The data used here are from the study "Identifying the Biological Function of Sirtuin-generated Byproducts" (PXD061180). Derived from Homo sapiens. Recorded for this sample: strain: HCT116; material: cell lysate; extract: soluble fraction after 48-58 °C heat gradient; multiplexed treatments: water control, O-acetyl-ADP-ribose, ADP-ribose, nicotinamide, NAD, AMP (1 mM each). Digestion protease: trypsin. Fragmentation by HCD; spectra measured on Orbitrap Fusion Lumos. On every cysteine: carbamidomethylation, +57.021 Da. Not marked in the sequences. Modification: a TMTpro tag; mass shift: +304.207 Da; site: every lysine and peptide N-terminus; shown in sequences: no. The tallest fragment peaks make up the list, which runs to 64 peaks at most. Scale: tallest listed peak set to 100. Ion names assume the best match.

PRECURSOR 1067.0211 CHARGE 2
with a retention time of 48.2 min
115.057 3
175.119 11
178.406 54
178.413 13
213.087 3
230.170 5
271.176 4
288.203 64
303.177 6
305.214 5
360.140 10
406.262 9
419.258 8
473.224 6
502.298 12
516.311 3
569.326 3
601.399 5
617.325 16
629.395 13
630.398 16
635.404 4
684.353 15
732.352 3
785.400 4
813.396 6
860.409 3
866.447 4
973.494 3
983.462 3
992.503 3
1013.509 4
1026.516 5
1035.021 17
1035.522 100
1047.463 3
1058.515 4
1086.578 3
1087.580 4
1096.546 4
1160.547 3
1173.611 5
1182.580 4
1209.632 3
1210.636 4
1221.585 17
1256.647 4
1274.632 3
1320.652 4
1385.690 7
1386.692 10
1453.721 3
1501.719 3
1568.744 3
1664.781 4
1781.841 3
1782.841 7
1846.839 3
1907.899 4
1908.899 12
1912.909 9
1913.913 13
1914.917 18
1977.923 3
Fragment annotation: 288.203 (y2+), 1035.021 (precursor-CH4SO++), 617.325 (y5+), 684.353 (b3+), 502.298 (y4+), 175.119 (y1+), 1386.692 (y12-CH4SO+ 13C), 406.262 (b1+), 1385.690 (y12-CH4SO+), 813.396 (b4+), 305.214 (cleaved tag), 1173.611 (y10+), 1058.515 (precursor-NH3++), 1320.652 (y11+), 1096.546 (b7-CH4SO+), 1210.636 (b8-CH4SO+ 13C), 785.400 (a4+), 1087.580 (y9+ 13C), 271.176 (y2-NH3+), 1256.647 (y11-CH4SO+), 569.326 (b2+), 1160.547 (b7+), 1209.632 (b8-CH4SO+), 973.494 (y8+), 860.409 (y7+), 1047.463 (b6+), 1781.841 (b13-CH4SO+), 1086.578 (y9+), 732.352 (y6+), 983.462 (b6-CH4SO+)
Best match: TYDEM(ox)SLIQDDVDLR, probability 0.99
Precursor error: +0.4 ppm
Matched intensity: 39%
Backbone bonds with an ion: 13 of 14
Observed mass: 2132.028 Da